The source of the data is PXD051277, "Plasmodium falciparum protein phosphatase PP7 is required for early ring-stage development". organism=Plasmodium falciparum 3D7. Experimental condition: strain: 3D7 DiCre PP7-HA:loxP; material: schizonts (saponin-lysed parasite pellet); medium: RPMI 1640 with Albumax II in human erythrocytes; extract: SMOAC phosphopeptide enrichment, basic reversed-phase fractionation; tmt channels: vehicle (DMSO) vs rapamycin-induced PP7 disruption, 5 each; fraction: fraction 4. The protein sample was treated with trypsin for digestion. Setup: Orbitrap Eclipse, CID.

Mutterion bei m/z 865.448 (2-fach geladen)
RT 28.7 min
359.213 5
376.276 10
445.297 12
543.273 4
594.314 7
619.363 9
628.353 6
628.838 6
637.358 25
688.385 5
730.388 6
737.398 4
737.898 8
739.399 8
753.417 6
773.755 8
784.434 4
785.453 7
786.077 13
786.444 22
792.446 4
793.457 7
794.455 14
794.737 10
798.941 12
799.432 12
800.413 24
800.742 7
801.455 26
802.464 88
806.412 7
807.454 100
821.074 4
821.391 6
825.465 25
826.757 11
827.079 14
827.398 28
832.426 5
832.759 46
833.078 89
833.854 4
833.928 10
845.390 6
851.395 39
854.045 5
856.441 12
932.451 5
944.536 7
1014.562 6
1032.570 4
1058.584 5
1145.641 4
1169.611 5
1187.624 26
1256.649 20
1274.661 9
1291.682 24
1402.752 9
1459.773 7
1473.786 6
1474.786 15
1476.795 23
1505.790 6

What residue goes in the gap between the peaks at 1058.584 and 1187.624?
Peak-to-peak difference 129.040; matches glutamate (E), residue mass 129.043.

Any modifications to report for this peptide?
Yes. What should be reported: a TMT 6/10/11-plex tag on the N-terminus, phosphorylation on S9 and a TMT 6/10/11-plex tag on K10.

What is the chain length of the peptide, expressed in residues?
Its length is 10 residues.

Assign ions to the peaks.
* 376.276 = y1
* 543.273 = y2
* 359.213 = b1
* 944.536 = b6
* 1058.584 = b7
* 1187.624 = b8
* 594.314 = b8(2+)
* 445.297 = y2-H3PO4
* 688.385 = y4-H3PO4
* 1145.641 = y8-H3PO4
* 637.358 = y9-H3PO4(2+)
* 1169.611 = b8-H2O
* 1256.649 = b9-H3PO4
* 856.441 = parent-H2O(2+)

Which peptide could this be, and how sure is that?
(tmt)-EQSTLRNES(ph)K(tmt)
Certainty: 99%

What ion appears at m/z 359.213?
m/z 359.213 is identified as b1, representing the first residue (E), charge 1+.

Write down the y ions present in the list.
y1 and y2.